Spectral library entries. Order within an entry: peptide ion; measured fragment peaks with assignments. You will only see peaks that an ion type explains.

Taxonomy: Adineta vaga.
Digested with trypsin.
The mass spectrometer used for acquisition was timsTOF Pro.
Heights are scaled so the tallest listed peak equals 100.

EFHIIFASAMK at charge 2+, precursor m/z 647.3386
{278.15, 11} y(2)
{349.19, 12} y(3)
{396.17, 37} b(3)-H2O
{414.18, 100} b(3)
{436.22, 17} y(4)
{499.27, 8} a(4)
{507.26, 14} y(5)
{509.25, 10} b(4)-H2O
{509.28, 51} y(9) 2+
{511.31, 8} internal FHII
{527.26, 38} b(4)
{582.82, 14} y(10) 2+
{622.34, 15} b(5)-H2O
{638.33, 29} p-H2O 2+
{638.83, 53} p-NH3 2+
{640.35, 32} b(5)
{654.33, 42} y(6)
{767.41, 84} y(7)
{787.41, 13} b(6)
{840.44, 8} b(7)-H2O
{858.46, 8} b(7)
{880.50, 51} y(8)
{927.47, 15} b(8)-H2O
{945.48, 9} b(8)
{998.52, 6} b(9)-H2O
{1017.56, 7} y(9)
P(correct): 0.99

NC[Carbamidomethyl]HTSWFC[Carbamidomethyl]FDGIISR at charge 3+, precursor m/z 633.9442
{262.15, 7} y(2)
{375.24, 21} y(3)
{467.19, 8} b(7) 2+
{488.32, 7} y(4)
{513.19, 10} b(4)
{545.34, 44} y(5)
{582.21, 15} b(5)-H2O
{600.22, 19} b(5)
{660.37, 100} y(6)
{758.30, 9} a(6)
{768.29, 15} b(6)-H2O
{786.30, 41} b(6)
{789.43, 6} y(7)-H2O
{807.44, 69} y(7)
{905.37, 8} a(7)
{933.36, 25} b(7)
{949.46, 7} y(8)-H2O
{967.47, 49} y(8)
P(correct): 0.99

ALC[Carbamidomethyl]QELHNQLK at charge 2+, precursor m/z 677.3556
{260.20, 11} y(2)
{289.10, 17} internal C[Carbamidomethyl]Q
{345.16, 23} b(3)
{418.14, 22} internal C[Carbamidomethyl]QE
{493.25, 15} internal LHNQ
{502.30, 52} y(4)
{531.23, 11} internal LC[Carbamidomethyl]QE
{547.76, 9} b(9) 2+
{576.29, 10} y(9)-H2O 2+
{576.78, 22} y(9)-NH3 2+
{585.29, 100} y(9) 2+
{602.26, 22} b(5)
{639.36, 77} y(5)
{641.83, 27} y(10) 2+
{668.84, 20} p-NH3 2+
{715.34, 11} b(6)
{752.44, 56} y(6)
{852.40, 16} b(7)
{864.46, 15} y(7)-NH3
{881.49, 56} y(7)
{966.45, 11} b(8)
{991.53, 9} y(8)-H2O
{992.52, 24} y(8)-NH3
{1009.55, 43} y(8)
{1094.51, 16} b(9)
{1152.55, 12} y(9)-NH3
{1169.57, 41} y(9)
{1207.59, 10} b(10)
P(correct): 0.99

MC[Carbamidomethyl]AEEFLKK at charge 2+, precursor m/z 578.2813
{257.20, 7} y(2)-H2O
{275.21, 9} y(2)
{292.08, 9} b(2)
{330.13, 15} internal AEE
{363.12, 7} b(3)
{388.29, 8} y(3)
{406.16, 9} internal EEF
{477.20, 11} internal AEEF
{490.16, 11} internal C[Carbamidomethyl]AEE
{503.76, 7} y(8)-H2O 2+
{504.25, 11} y(8)-NH3 2+
{512.76, 32} y(8) 2+
{535.36, 10} y(4)
{664.40, 24} y(5)
{775.43, 7} y(6)-H2O
{793.44, 46} y(6)
{864.48, 100} y(7)
{1024.51, 39} y(8)
P(correct): 0.99